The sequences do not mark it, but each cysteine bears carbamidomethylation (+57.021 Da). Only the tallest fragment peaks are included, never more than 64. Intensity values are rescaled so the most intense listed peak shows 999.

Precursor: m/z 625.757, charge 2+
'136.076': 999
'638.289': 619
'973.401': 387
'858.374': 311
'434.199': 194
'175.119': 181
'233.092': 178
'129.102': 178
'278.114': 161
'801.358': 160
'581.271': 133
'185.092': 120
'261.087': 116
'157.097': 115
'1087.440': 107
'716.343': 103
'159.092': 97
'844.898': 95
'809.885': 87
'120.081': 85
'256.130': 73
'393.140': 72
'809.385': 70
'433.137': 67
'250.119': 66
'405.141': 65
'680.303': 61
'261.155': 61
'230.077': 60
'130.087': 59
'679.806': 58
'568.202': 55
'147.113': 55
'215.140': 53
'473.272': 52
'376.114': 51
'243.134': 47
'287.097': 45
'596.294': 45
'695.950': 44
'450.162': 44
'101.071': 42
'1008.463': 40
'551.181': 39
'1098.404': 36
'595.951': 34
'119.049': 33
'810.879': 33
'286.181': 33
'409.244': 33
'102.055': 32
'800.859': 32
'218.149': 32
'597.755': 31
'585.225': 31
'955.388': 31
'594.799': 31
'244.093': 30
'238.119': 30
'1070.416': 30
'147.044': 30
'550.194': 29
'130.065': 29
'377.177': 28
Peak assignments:
175.119: y1
377.177: y3
434.199: y4
581.271: y5
638.289: y6
801.358: y7
858.374: y8
973.401: y9
1087.440: y10
278.114: b2
393.140: b3
450.162: b4
955.388: y9-H2O
1070.416: y10-NH3
261.087: b2-NH3
376.114: b3-NH3
433.137: b4-NH3
250.119: a2
230.077: int(ND)
287.097: int(NDG)
120.081: F immonium
136.076: Y immonium
Proposed sequence: YNDGYGFGSDR
Chance of being right: 0.99
Formula: C54H71N15O20
Calculated monoisotopic mass: 1249.5000 Da
Matched intensity: 62%
Bond coverage: 9 of 10
Residues whose order the peaks leave open: S9-D10

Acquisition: This sample is of Homo sapiens origin. Sample conditions: strain: HEK293T; medium: DMEM with 10% fetal calf serum and 2 mM glutamine; method: Q Exactive, HCD, label-free. Fragmentation type: HCD.